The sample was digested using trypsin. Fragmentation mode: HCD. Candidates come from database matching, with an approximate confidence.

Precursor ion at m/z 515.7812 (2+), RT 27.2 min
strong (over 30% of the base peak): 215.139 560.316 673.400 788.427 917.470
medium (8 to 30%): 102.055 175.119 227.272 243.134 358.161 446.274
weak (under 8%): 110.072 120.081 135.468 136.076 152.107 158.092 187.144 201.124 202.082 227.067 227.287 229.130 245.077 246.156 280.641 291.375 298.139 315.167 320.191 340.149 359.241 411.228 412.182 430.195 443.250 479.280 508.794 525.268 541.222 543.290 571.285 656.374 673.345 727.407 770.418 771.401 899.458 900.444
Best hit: LEDLNSLAR
P(correct): 0.99
PTMs: none
Molecular formula: C43H75N13O16
Calculated monoisotopic mass: 1029.5455 Da
Mass error: +2.3 ppm
Share of listed intensity explained: 88%
Bonds covered: 8 of 8
Neutral mass: 1029.548 Da
Order not fixed by the main ion series: none
Marked peaks:
- y1, 175.119
- y2, 246.156
- y3, 359.241
- y4, 446.274
- y5, 560.316
- y6, 673.400
- y7, 788.427
- y8, 917.470
- b2, 243.134
- b3, 358.161
- y1-NH3, 158.092
- y2-NH3, 229.130
- y5-NH3, 543.290
- y6-NH3, 656.374
- y7-H2O, 770.418
- y7-NH3, 771.401
- y8-H2O, 899.458
- y8-NH3, 900.444
- b3-H2O, 340.149
- a2, 215.139
- SL internal, 201.124
- NS internal, 202.082
- ED-H2O internal, 227.067
- ED internal, 245.077
- LNS internal, 315.167
- DLNS internal, 430.195
- imm(E), 102.055